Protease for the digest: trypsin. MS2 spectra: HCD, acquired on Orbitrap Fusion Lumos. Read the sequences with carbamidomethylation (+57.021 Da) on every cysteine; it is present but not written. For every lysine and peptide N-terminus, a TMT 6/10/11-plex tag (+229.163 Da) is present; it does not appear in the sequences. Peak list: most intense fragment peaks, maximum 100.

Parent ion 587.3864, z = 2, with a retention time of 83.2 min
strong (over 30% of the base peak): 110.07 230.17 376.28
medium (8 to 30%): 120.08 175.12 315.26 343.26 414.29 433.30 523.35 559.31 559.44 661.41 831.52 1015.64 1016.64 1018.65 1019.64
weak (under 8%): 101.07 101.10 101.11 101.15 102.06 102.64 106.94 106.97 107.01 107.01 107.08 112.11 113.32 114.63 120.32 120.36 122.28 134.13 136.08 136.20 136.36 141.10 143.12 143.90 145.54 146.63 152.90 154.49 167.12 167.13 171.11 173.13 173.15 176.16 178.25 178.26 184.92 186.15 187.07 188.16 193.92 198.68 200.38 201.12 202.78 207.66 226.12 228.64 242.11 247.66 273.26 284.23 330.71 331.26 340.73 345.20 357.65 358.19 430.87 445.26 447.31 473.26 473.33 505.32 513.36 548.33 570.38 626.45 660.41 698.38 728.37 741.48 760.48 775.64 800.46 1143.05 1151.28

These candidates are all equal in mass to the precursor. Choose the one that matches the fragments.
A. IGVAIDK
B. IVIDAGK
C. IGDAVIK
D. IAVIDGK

Candidate D. In terms of matched b and y ions, the counts are 4 for A, 5 for B, 3 for C and 11 for D.

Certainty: confident, 99%
Fragment matches:
intact tag: 230.17
a1+: 315.26
b1+: 343.26
y1+: 376.28
b2+: 414.29
y2+: 433.30
b3+: 513.36
y3+: 548.33
b4+: 626.45
y4+: 661.41
b5+: 741.48
y5+: 760.48
y6+: 831.52